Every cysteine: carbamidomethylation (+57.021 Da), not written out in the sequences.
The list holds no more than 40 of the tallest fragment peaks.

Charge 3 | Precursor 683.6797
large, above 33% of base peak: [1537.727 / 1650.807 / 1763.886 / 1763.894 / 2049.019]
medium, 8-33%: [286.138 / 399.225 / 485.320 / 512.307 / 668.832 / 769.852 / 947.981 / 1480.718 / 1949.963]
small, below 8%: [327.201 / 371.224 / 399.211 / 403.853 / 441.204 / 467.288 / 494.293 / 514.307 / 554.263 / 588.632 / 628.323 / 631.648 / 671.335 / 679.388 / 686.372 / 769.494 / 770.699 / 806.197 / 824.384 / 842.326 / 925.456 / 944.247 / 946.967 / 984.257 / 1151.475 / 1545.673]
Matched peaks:
- 679.388: y5
- 668.832: y10²⁺
- 1480.718: y12 +GS
- 1537.727: y13 +G
- 1650.807: y14 +I
- 1763.894: y15 +L
- 946.967: y16²⁺ +E
- 631.648: y16³⁺
- 1949.963: y17 +G
- 286.138: b3 +VGE
- 399.225: b4 +L
- 512.307: b5 +I
- 628.323: b12²⁺
- 494.293: b5-H2O
- 2049.019: precursor
Sequence: VGELIGGSQREEDYEVLR
Probability: 0.99
Formula: C87H141N25O32 | Explained intensity: 72% | Backbone bonds with an ion: 9 of 17 | Neutral mass: 2048.017 Da | Stretches of unproven order: G7-S8, Q9-E12, Y14-R18

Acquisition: Source organism: Nicotiana benthamiana. Conditions of this sample: material: leaf; treatment: TurboID-EYFP-p14 (bait); extract: streptavidin enrichment of biotinylated proteins; dose: 200 µM biotin; time: 40 h post-infiltration plus 6 h biotin; method: timsTOF Pro 2, DDA. The proteins had been digested by trypsin.